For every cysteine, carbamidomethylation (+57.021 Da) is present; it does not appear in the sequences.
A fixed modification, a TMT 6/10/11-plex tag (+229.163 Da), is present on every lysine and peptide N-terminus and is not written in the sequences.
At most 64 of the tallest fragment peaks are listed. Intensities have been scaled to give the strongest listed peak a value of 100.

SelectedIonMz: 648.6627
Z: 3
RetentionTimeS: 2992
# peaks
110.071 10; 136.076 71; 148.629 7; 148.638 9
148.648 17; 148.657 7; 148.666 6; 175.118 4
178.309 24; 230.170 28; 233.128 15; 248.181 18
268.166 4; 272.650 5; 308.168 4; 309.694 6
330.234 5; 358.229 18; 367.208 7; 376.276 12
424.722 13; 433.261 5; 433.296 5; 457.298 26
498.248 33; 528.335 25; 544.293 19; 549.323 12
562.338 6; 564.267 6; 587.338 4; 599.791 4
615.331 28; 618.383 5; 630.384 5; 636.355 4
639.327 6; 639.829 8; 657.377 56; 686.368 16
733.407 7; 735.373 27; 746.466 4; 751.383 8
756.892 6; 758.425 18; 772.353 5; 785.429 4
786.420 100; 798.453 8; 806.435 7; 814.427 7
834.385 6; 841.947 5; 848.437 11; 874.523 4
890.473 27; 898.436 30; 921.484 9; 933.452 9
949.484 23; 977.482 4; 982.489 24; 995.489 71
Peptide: QVAEEYPYKDDE
Reliability: 0.99
PTMs: only the fixed ones; Monoisotopic mass: 1942.9566 Da; Mass error: +5.0 ppm; Cleavages seen: 8 of 11; Order not shown by the fragments: K9-E12
Identified fragments:
136.076 → imm Y
230.170 → intact tag
330.234 → a1
358.229 → b1
457.298 → b2
498.248 → y6^2
528.335 → b3
618.383 → int PYK
636.355 → int YKD
657.377 → b4
733.407 → int PYKD
735.373 → y4
751.383 → int YKDD
758.425 → a5
786.420 → b5
848.437 → int PYKDD
898.436 → y5
921.484 → a6
949.484 → b6
977.482 → y6-H2O
995.489 → y6

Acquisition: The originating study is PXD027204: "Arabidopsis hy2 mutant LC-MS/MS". Species of origin: Arabidopsis thaliana. Experimental condition: strain: Col-4; material: seedlings; genotype: wild type; medium: half-strength Murashige and Skoog, 1% sucrose, agar; fraction: 5. Digestion of the proteins employed trypsin. Run on Orbitrap Fusion Lumos, fragmented with HCD.